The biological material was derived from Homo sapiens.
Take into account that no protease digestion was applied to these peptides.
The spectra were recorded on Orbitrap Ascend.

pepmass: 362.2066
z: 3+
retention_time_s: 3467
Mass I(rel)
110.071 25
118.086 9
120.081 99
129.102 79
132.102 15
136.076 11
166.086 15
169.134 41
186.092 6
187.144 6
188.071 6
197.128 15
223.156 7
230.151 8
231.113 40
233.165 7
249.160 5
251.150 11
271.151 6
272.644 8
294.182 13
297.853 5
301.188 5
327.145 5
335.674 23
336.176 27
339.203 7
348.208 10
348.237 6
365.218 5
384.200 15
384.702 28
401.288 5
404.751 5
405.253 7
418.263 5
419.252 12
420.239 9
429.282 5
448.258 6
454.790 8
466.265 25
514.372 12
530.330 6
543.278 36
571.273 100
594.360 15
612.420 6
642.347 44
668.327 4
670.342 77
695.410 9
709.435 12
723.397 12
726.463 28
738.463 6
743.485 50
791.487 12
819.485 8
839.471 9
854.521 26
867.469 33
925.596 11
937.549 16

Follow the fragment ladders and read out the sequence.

The precursor at m/z 362.2066 with charge 3+ has a neutral mass of 1083.598 Da.

y series | from C-terminus | start H2O + H+ (19.018):
y1 166.086: +147.068 = F
y2 294.182: +128.096 = K
y3 365.218: +71.036 = A
y4 466.265: +101.047 = T
y5 594.360: +128.095 = K
y6 695.410: +101.050 = T
Interval from the last y ion to the full peptide (MH+): 389.20 = residues not identified by this step

That gives [gap 389.20]TKTAKF; these steps do not settle the rest.

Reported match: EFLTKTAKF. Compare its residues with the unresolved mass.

- EFL: calculated 389.195, observed 389.20
Whole peptide: calculated 1083.596 Da, measured 1083.598.

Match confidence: very strong
Peak labels: 120.081: imm F, 166.086: y1, 294.182: y2, 339.203: y6-H2O²⁺, 348.208: y6²⁺, 365.218: y3, 404.751: y7²⁺, 448.258: y4-H2O, 466.265: y4, 594.360: y5, 695.410: y6, 937.549: y8-H2O